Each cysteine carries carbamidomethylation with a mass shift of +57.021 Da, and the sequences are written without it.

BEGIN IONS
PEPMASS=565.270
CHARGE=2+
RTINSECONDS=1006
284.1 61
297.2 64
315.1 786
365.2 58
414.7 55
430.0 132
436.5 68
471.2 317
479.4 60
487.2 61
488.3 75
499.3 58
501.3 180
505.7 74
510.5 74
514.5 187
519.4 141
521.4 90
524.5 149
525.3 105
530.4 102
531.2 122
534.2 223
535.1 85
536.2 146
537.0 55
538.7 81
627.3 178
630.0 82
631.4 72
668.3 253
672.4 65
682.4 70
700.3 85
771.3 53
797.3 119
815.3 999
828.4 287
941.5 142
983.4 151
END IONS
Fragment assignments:
ion	m/z
y3	315.1
y6	668.3
y7	828.4
y7^2	414.7
y8	941.5
y8^2	471.2
b6	700.3
b7	815.3
b9	983.4
y3-H2O	297.2
y9-H2O^2	505.7
b6-H2O	682.4
b7-H2O	797.3
a6	672.4
Possible identities:
1. TSLCTHDPAK, very strong, 99%
Modifications: only the fixed ones | Elemental formula: C46H76N14O17S | Calculated monoisotopic mass: 1128.5234 Da | Intensity explained: 56% | Precursor neutral mass: 1128.525 Da | Stretches of unproven order: T1-S2, T5-H6, P8-A9

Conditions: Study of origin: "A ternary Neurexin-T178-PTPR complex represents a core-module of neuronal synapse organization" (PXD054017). Species in the dataset: Mus musculus and Rattus norvegicus. Sample details: material: brain membrane fraction; treatment: affinity purification with anti-NRX1-3; method: Orbitrap Elite, CID top10. Protein cleavage by trypsin. The technique used to fragment the peptides was CID. Fragment masses are of low resolution, good to about 0.5 m/z.